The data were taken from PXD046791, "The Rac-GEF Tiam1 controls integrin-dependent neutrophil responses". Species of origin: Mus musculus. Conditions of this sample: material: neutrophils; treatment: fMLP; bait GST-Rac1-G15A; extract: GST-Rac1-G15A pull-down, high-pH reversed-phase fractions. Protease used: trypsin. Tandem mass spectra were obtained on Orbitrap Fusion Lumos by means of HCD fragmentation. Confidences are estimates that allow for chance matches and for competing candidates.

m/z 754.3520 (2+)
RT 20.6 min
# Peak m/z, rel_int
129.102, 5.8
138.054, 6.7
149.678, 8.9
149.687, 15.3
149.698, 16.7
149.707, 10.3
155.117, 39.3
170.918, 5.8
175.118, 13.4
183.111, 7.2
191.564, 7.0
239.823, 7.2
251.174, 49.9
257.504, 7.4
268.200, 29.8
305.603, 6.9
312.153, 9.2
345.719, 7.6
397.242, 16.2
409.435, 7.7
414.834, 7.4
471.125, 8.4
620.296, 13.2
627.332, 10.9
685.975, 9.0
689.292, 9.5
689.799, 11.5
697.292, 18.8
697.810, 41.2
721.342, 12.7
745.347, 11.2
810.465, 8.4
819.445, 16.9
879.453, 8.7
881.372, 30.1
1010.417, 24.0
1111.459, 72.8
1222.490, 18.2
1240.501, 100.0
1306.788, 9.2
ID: (+26.02)-IKETEC(+57.02)TSTQER 0.75
Fragment annotation: 175.118 -> y1 | 620.296 -> y5 | 721.342 -> y6 | 881.372 -> y7 | 1010.417 -> y8 | 1111.459 -> y9 | 1240.501 -> y10 | 268.200 -> b2 | 397.242 -> b3 | 627.332 -> b5 | 1222.490 -> y10-H2O | 251.174 -> b2-NH3 | 745.347 -> precursor-H2O^2